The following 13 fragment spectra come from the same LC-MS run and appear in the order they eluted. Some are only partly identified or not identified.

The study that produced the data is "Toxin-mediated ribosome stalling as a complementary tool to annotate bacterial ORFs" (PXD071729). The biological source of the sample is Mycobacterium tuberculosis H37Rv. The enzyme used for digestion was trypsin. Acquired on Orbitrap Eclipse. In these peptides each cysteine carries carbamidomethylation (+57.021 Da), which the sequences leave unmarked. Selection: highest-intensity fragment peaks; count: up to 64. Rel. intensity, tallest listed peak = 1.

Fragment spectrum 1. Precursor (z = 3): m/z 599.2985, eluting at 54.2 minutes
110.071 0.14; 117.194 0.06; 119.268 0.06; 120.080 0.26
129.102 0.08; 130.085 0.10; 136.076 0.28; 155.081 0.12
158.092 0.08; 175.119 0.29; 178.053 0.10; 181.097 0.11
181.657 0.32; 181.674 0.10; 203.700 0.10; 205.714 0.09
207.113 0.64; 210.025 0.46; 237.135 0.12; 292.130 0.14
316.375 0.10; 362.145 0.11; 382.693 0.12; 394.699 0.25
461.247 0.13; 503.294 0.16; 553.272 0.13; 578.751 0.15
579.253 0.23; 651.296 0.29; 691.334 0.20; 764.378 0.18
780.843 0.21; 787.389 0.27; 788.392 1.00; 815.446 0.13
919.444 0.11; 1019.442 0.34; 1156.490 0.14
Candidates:
- VHADPMLATAPTESAQR selected as M+1 - very likely
Elemental formula: C75H123N23O26S
Calculated monoisotopic mass: 1793.8730 Da
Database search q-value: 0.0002
Peak annotations:
110.07,imm(H)
158.09,y1-NH3
175.12,y1
237.14,b2
382.69,b7^2+
394.70,y7^2+
461.25,y4
651.30,b6
691.33,y6
764.38,b7
788.39,y7

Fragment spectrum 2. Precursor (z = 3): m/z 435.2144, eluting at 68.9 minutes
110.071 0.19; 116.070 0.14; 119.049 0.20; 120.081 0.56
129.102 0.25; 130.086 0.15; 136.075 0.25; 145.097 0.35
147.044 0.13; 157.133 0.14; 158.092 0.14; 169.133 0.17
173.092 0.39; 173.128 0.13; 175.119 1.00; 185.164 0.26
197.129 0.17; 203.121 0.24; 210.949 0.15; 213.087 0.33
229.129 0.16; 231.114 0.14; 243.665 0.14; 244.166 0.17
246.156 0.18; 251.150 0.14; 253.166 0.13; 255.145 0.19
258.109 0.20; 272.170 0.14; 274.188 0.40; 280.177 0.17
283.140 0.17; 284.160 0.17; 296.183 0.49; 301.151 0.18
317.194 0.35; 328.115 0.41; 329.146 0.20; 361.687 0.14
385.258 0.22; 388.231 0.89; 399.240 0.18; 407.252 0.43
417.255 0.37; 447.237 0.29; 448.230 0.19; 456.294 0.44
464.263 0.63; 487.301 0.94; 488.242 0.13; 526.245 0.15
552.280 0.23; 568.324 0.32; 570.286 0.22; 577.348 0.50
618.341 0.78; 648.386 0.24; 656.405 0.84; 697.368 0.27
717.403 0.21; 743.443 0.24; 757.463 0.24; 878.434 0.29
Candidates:
- AEGAPDDALW(+3.99)VR - very likely
Elemental formula: C56H86N16O20
Calculated monoisotopic mass: 1302.6204 Da
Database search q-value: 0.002
Peak annotations:
158.09,y1-NH3
173.09,a2
175.12,y1
258.11,b3
274.19,y2
301.15,a4
328.12,PDD internal
329.15,b4
447.24,y3-NH3
464.26,y3
488.24,y8^2+
552.28,y10^2+
577.35,y4
648.39,y5
878.43,y7

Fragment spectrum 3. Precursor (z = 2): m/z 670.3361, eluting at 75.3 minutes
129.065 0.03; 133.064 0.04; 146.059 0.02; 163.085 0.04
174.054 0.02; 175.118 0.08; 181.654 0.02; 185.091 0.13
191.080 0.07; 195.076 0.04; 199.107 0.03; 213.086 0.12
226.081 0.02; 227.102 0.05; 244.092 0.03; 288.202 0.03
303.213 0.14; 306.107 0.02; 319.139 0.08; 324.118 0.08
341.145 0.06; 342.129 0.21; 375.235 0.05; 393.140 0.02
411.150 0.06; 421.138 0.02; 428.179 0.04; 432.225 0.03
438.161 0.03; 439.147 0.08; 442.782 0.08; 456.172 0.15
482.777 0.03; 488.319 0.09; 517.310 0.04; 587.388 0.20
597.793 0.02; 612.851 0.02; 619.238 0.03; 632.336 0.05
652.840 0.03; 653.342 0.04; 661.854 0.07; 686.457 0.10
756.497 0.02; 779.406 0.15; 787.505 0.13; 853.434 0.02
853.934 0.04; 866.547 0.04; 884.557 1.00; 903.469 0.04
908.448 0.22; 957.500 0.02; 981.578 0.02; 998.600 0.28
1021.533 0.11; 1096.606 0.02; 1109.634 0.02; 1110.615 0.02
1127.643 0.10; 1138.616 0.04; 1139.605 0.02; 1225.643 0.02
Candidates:
- GAW(+3.99)LEFDVDKR - very likely
Elemental formula: C60H90N16O19
Calculated monoisotopic mass: 1338.6568 Da
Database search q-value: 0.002
Peak annotations:
129.07,b2
175.12,y1
303.21,y2
319.14,b3
432.23,b4
517.31,y4
597.79,y9-NH3^2+
632.34,y5
779.41,y6
908.45,y7
1021.53,y8

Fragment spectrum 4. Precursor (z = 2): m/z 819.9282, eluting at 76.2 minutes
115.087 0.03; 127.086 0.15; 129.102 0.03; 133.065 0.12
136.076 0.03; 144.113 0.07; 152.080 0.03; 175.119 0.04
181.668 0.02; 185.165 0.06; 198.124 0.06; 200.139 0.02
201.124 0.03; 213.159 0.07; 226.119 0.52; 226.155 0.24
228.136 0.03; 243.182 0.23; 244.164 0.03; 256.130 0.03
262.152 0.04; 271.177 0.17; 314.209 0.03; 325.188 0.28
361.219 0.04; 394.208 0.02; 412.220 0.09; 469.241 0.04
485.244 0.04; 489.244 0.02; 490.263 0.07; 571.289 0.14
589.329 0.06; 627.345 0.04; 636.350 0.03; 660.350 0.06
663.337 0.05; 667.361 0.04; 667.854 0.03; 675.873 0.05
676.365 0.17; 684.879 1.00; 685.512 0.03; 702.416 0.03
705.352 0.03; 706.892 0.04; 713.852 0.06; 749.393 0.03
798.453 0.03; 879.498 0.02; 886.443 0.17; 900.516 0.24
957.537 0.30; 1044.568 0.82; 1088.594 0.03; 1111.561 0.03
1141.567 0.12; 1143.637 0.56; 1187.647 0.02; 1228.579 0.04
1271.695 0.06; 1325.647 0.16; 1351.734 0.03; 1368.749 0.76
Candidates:
- IVTPSPGTPEGPW(+31.99)LR - very likely
Elemental formula: C74H115N19O23
Calculated monoisotopic mass: 1637.8413 Da
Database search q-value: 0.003
Peak annotations:
175.12,y1
185.17,a2
213.16,b2
271.18,y2-NH3
314.21,b3
485.24,y8-H2O^2+
489.24,y3-NH3
571.29,y10^2+
660.35,y5
663.34,y12^2+
713.85,y13^2+
886.44,y7
1141.57,y10
1228.58,y11
1325.65,y12

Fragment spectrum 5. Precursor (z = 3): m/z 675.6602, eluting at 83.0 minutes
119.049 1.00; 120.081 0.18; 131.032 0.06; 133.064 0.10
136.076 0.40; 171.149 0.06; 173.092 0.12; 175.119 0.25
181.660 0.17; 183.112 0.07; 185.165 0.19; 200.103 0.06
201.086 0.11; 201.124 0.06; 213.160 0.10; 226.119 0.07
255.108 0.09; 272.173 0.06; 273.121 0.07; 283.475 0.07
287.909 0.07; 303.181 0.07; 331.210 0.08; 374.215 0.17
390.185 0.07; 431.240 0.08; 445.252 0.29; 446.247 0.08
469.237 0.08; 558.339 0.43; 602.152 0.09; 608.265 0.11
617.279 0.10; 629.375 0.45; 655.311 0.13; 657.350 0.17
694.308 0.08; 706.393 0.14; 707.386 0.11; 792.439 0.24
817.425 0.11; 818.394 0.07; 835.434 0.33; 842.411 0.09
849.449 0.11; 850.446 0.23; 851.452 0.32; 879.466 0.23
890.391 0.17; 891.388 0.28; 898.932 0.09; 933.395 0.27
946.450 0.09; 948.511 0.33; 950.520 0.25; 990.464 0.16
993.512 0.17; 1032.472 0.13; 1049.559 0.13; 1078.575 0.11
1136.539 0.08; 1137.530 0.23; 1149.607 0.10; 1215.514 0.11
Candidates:
- TPGN(+0.98)GQVYDVNSYALAAAGR - very likely
Elemental formula: C87H133N25O31
Calculated monoisotopic mass: 2023.9599 Da
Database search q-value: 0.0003
Peak annotations:
136.08,imm(Y)
175.12,y1
200.10,AAG internal
303.18,y3
374.22,y4
445.25,y5
558.34,y6
629.38,y7
655.31,b7
792.44,y8
879.47,y9
933.40,b9
993.51,y10
1032.47,b10
1215.51,b12-H2O

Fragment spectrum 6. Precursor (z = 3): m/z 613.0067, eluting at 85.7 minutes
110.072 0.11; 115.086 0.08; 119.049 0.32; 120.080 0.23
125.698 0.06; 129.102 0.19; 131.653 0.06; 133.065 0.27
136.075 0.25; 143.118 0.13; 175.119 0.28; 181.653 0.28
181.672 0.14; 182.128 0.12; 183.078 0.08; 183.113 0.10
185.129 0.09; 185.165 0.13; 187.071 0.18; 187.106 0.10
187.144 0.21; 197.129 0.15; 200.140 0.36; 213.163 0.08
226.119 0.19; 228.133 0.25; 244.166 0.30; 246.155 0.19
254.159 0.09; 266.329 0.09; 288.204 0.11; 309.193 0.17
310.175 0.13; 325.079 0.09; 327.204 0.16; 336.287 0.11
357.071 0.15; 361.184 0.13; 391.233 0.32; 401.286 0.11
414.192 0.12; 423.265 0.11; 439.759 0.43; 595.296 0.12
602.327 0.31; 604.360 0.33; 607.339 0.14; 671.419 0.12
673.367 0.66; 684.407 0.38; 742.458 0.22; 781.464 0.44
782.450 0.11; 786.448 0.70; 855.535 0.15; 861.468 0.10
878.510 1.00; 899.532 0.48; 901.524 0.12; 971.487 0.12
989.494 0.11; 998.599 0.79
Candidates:
- LTAYVAGGPQPPPVAELR selected as M+1 - very likely
Elemental formula: C84H134N22O24
Calculated monoisotopic mass: 1834.9941 Da
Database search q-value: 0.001
Peak annotations:
136.08,imm(Y)
175.12,y1
187.14,a2
197.13,b2-H2O
228.13,VAG internal
288.20,y2
391.23,y7^2+
439.76,y8^2+
684.41,y6
781.46,y7
878.51,y8

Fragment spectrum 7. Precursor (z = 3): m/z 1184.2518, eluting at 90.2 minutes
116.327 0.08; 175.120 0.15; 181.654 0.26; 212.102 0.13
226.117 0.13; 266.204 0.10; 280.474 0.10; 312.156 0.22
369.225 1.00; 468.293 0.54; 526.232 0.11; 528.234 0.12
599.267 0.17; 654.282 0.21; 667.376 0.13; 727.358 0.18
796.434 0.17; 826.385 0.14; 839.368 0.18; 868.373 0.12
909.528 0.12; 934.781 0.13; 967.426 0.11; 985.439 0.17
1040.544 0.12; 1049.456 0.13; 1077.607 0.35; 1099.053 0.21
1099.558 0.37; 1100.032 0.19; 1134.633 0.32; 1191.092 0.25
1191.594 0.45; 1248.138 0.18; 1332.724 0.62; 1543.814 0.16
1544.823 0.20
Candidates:
- TEPVDSEAGVALPSPQN(+0.98)GEQPNPTGPALNVDVPPR - toss-up
- TEPVDSEAGVALPSPQNGEQPN(+0.98)PTGPALNVDVPPR - long shot
Too few site-determining ions to place the modification firmly.
Peak annotations under the best match:
175.12,y1
212.10,PN internal
226.12,PQ internal
312.16,PVD internal
369.23,y3
468.29,y4
528.23,PVDSE internal
599.27,PVDSEA internal
796.43,y7
868.37,b9-H2O
909.53,y8
967.43,b10-H2O
985.44,b10
1077.61,y10
1099.56,y21^2+
1134.63,y11
1191.59,y23^2+
1248.14,y24^2+
1332.72,y13
1543.81,y15
1544.82,y15 isotope

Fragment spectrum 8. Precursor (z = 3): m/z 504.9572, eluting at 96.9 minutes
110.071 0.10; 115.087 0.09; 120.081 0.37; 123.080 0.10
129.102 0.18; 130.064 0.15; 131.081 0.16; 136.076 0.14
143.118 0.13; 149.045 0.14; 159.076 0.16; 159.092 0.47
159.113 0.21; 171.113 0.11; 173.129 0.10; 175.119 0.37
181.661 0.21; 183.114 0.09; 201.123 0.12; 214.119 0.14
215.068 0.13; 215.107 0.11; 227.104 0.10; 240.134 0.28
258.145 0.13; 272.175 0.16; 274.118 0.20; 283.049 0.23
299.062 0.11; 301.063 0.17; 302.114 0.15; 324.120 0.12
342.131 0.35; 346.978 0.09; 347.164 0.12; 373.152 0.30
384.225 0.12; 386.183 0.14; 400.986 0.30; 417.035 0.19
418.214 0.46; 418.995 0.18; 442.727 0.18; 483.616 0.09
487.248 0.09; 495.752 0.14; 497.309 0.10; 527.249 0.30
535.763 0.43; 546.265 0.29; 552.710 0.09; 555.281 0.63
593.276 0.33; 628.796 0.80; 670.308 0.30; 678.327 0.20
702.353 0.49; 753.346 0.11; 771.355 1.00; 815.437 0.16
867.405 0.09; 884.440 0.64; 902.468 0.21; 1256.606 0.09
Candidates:
- AAALGLISLGVQAGDR selected as M+1 - near certain
Elemental formula: C65H114N20O21
Calculated monoisotopic mass: 1510.8467 Da
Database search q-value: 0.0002
Peak annotations:
115.09,a2
175.12,y1
214.12,b3
347.16,y3
384.23,b5
442.73,y9-H2O^2+
497.31,b6
546.27,y5
702.35,y7
815.44,y8
902.47,y9

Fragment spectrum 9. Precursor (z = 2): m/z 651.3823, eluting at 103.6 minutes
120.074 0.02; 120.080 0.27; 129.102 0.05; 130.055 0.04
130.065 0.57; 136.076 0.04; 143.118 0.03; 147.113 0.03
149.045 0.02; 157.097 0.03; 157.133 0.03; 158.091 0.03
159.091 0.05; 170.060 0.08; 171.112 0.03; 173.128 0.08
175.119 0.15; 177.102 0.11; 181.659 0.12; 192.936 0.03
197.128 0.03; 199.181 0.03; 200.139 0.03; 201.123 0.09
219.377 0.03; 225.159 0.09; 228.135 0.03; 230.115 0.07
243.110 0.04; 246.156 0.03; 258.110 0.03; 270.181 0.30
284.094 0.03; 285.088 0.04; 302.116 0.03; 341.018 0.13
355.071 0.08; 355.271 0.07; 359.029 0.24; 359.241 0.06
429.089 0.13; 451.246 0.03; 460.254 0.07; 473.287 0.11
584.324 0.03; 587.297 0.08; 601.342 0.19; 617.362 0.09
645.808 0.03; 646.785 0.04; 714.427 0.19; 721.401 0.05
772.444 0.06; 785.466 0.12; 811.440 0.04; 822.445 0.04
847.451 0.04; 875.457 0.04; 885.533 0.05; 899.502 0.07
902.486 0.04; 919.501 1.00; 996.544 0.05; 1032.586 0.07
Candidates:
- VGLLPTW(+3.99)GLSVR - very likely
Elemental formula: C60H100N16O16
Calculated monoisotopic mass: 1300.7503 Da
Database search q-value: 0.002
Peak annotations:
129.10,a2
157.10,b2
158.09,y1-NH3
159.09,imm(W)
175.12,y1
270.18,b3
451.25,y8-H2O^2+
460.25,y8^2+
721.40,y6
822.45,y7
919.50,y8
1032.59,y9

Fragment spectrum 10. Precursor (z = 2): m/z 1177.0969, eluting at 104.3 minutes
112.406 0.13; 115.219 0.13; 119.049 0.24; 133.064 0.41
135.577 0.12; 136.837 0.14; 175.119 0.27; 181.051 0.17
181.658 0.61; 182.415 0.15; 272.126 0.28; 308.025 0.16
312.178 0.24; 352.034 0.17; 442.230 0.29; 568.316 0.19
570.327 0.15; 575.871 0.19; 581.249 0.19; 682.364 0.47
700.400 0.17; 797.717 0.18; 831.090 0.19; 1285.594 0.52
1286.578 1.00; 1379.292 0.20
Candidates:
- AAELGITAINIPEDFDGIAEHR selected as M+1 - very likely
Elemental formula: C103H162N28O35
Calculated monoisotopic mass: 2351.1757 Da
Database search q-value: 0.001
Peak annotations:
175.12,y1
272.13,b3
312.18,y2
442.23,b5
682.36,y6
1285.59,y11

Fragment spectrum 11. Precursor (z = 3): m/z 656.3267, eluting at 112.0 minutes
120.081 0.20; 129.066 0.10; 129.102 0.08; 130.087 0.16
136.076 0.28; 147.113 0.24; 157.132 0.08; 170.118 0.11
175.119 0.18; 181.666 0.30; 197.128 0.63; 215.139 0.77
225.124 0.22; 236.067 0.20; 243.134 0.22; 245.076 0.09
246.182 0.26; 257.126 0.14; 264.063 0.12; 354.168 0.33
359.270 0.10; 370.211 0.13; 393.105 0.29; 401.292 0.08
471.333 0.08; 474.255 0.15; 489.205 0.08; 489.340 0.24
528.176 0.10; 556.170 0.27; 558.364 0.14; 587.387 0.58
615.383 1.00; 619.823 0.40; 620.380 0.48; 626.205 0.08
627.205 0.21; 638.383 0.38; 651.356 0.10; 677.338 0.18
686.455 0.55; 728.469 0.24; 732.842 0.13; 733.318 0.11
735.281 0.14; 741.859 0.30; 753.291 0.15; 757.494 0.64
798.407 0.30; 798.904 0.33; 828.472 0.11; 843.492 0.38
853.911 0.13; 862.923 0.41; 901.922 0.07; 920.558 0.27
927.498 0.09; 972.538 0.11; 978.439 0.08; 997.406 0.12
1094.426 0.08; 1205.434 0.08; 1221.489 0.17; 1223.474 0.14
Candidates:
- EIELEDPFEDLGAQLVK, carrying a sodium ion in place of a proton (+21.982 Da) at an undetermined site - very likely
Peak annotations:
120.08,imm(F)
129.07,GA internal
129.10,y1-H2O
130.09,y1-NH3
147.11,y1
215.14,a2
225.12,b2-H2O
243.13,b2
245.08,ED internal
246.18,y2
257.13,GAQ internal
354.17,b3-H2O
359.27,y3
370.21,LGAQ internal
558.36,y5
615.38,y6
619.82,y11^2+
677.34,y12^2+
728.47,y7
741.86,y13^2+
798.41,y14^2+
798.90,y14^2+ isotope
843.49,y8
853.91,y15-H2O^2+
862.92,y15^2+
1221.49,b10-H2O

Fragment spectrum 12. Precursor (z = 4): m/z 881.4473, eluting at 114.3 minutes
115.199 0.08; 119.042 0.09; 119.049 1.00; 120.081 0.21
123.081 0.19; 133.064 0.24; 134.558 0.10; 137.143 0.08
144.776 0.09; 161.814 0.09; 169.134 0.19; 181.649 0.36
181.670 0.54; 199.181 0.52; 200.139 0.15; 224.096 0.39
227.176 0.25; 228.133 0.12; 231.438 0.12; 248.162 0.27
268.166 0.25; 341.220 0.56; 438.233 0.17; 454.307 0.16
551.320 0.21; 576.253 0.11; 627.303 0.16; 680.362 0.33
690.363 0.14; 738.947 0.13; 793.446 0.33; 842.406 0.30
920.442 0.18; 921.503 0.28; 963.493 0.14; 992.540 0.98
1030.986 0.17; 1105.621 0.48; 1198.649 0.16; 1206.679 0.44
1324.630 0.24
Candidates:
- LLNLGNATGHPSFVM(+15.99)SNSFANQTIAQIELW(+3.99)TK - toss-up
Peak annotations:
120.08,imm(F)
199.18,a2
200.14,LN-CO internal
227.18,b2
228.13,LN internal
248.16,y2
341.22,b3
438.23,y3
454.31,b4
551.32,y4
680.36,y5
793.45,y6
920.44,b18-NH3^2+
921.50,y7
992.54,y8
1105.62,y9
1206.68,y10

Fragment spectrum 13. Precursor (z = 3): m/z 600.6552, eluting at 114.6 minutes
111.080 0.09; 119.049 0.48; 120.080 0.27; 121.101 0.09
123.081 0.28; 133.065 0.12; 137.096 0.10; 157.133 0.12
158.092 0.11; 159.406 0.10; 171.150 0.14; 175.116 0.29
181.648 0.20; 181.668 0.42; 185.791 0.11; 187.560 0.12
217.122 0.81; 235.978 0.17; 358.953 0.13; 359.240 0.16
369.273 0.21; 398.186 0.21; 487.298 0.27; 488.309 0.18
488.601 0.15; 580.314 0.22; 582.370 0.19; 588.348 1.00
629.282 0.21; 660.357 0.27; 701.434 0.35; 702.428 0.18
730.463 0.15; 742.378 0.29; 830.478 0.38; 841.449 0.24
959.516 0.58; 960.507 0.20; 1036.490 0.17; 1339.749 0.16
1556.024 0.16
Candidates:
- N(+0.98)ALNSQLVEELTQAIR - toss-up
- NALN(+0.98)SQLVEELTQAIR - long shot
- NALNSQ(+0.98)LVEELTQAIR - long shot
Too few site-determining ions to place the modification firmly.
Peak annotations under the best match:
158.09,y1-NH3
175.12,y1
359.24,y3
487.30,y4
588.35,y5
629.28,b6
701.43,y6
742.38,b7
830.48,y7
841.45,b8
959.52,y8